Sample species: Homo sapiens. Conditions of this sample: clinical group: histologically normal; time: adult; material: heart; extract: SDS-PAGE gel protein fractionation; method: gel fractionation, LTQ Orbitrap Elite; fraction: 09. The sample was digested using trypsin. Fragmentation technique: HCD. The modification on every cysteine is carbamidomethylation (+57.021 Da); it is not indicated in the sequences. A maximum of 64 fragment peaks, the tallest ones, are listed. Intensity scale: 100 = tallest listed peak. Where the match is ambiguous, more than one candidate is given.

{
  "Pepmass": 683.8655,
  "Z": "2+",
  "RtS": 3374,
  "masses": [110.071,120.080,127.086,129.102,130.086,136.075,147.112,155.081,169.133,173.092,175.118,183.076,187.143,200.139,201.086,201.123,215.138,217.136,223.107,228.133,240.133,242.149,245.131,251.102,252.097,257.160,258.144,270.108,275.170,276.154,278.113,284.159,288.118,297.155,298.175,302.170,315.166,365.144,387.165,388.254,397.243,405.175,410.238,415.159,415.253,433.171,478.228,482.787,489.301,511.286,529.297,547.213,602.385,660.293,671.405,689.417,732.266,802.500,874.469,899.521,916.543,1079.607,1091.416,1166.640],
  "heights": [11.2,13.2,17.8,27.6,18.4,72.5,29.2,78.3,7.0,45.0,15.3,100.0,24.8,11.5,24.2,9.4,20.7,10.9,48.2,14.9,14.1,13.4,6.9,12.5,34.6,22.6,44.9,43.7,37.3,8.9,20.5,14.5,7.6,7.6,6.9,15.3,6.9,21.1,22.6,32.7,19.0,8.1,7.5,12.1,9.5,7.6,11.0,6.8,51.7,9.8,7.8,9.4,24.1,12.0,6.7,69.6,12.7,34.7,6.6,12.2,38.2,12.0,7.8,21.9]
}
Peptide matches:
#1 (ac)-SASYNLSLTLQK (confidence 0.99)
Error: +1.8 ppm; Explained intensity: 76%; Backbone bonds with an ion: 10 of 11; Source protein: LIM domain-binding protein 3 (LDB3, O75112); Location: 71-82; Taxon: Homo sapiens; Observed mass: 1365.716 Da
Peak identities:
129.102 y1-H2O
130.086 y1-NH3
136.075 immonium Y
147.112 y1
173.092 a2
183.076 b2-H2O
187.143 int. LT-CO
200.139 int. NL-CO
201.086 b2
201.123 int. LS
215.138 int. LT
223.107 int. SY-CO
228.133 int. NL
242.149 int. LQ
251.102 int. SY
257.160 y2-H2O
258.144 y2-NH3
270.108 b3-H2O
275.170 y2
278.113 int. YN
284.159 int. SLT-H2O
288.118 b3
297.155 int. NLS-H2O
302.170 int. SLT
315.166 int. NLS
365.144 int. SYN
388.254 y3
415.253 int. LSLT
433.171 b4-H2O
478.228 int. SYNL
489.301 y4
547.213 b5-H2O
602.385 y5
660.293 b6-H2O
671.405 y6-H2O
689.417 y6
802.500 y7
899.521 y8-NH3
916.543 y8
1079.607 y9
1166.640 y10